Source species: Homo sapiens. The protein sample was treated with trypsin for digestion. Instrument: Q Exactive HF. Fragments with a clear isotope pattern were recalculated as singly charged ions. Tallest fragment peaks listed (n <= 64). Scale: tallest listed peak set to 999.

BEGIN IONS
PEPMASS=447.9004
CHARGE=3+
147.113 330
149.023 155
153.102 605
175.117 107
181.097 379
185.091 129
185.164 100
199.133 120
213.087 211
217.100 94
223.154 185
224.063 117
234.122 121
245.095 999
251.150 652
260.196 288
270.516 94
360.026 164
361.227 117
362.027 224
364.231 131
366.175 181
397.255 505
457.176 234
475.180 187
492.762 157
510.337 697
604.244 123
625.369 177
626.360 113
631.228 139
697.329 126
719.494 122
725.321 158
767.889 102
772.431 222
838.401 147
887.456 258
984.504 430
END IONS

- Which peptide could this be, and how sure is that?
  {"IPM(ox)PDFDLHLK": "firm"}

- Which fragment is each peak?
    147.113 y1
  260.196 y2
  397.255 y3
  199.133 y3^2+
  510.337 y4
  625.369 y5
  772.431 y6
  887.456 y7
  984.504 y8
  492.762 y8^2+
  364.231 internal LHL
  366.175 internal DLH
  457.176 internal PM(ox)PD
  475.180 internal PDFD
  604.244 internal PM(ox)PDF
  725.321 internal PDFDLH

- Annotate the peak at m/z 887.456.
  m/z 887.456 is assigned as y7, that is, the last 7 residues (DFDLHLK), charge 1+.

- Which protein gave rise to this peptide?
  Neuroblast differentiation-associated protein AHNAK (AHNAK, Q09666), residues 2963 to 2973.

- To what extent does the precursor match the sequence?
  The calculated value is m/z 447.9006, and the resulting error is -0.4 ppm.